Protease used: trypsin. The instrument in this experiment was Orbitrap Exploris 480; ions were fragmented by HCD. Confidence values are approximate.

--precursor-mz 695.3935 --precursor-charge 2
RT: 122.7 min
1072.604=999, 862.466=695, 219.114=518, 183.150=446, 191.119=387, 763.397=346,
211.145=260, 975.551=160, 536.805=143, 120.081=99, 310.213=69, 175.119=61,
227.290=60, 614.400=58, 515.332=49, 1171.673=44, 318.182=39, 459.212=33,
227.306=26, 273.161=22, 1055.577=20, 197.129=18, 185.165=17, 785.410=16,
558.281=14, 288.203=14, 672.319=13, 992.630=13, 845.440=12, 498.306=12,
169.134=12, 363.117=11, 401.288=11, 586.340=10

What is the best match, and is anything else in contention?
AFVPIVC(mmts)VNLLR (0.99)

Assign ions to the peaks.
175.119 y1
288.203 y2
401.288 y3
515.332 y4
614.400 y5
763.397 y6
862.466 y7
975.551 y8
1072.604 y9
536.805 y9(2+)
1171.673 y10
586.340 y10(2+)
219.114 b2
318.182 b3
498.306 y4-NH3
845.440 y7-NH3
1055.577 y9-NH3
191.119 a2
169.134 int. VP-CO
183.150 int. PI-CO
197.129 int. VP
211.145 int. PI
310.213 int. VPI
363.117 int. C(mmts)VN
459.212 int. PIVC(mmts)
558.281 int. PIVC(mmts)V
672.319 int. PIVC(mmts)VN
120.081 immonium F

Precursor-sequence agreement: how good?
The error is +3.7 ppm, given a calculated m/z of 695.3909.

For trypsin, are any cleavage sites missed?
Missed cleavages: none.